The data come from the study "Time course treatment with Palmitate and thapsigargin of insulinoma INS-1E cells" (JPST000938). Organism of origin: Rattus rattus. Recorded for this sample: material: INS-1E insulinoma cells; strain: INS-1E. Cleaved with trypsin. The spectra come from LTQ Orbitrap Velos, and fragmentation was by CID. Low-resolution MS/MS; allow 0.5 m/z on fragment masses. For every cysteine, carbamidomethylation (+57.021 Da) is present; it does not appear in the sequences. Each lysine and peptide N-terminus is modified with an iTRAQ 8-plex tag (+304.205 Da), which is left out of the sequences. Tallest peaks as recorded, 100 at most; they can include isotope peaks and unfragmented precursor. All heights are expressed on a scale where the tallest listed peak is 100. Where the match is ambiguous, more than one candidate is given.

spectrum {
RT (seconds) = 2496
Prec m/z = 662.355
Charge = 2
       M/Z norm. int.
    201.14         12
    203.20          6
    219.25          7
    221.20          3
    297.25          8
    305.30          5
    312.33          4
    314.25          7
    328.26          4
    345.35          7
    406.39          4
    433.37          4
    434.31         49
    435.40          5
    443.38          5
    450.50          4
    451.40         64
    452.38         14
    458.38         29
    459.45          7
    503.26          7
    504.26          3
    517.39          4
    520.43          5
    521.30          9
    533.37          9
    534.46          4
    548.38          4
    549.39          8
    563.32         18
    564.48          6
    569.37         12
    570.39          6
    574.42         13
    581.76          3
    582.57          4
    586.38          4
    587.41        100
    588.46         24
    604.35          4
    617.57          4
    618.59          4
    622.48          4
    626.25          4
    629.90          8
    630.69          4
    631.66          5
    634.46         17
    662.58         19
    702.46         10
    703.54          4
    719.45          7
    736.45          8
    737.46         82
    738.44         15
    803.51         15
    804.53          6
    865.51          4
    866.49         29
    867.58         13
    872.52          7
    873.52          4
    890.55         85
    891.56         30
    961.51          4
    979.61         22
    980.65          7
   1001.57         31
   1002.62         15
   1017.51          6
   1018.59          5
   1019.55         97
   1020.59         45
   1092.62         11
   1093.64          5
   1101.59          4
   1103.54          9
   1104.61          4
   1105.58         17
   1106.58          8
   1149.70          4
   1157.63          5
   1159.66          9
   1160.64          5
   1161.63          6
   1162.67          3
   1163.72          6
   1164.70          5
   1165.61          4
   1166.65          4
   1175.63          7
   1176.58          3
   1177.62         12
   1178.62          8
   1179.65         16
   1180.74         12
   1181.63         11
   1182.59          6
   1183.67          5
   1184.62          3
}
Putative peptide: ESTDEILGR - near certain, 99%
Modifications: only the fixed ones
Chemical formula: C48[13C]7H94N15[15N]O21
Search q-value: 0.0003
Precursor neutral mass: 1322.695 Da
Ion assignments: 345.35 [y3], 458.38 [y4], 587.41 [y5], 702.46 [y6], 803.51 [y7], 890.55 [y8], 434.31 [b1], 521.30 [b2], 622.48 [b3], 737.46 [b4], 866.49 [b5], 979.61 [b6], 1092.62 [b7], 1149.70 [b8], 328.26 [y3-NH3], 569.37 [y5-H2O], 872.52 [y8-H2O], 503.26 [b2-H2O], 604.35 [b3-H2O], 719.45 [b4-H2O], 961.51 [b6-H2O], 406.39 [a1], 435.40 [b1 isotope], 459.45 [y4 isotope], 588.46 [y5 isotope], 703.54 [y6 isotope], 738.44 [b4 isotope], 804.53 [y7 isotope], 867.58 [b5 isotope], 891.56 [y8 isotope], 980.65 [b6 isotope], 1093.64 [b7 isotope]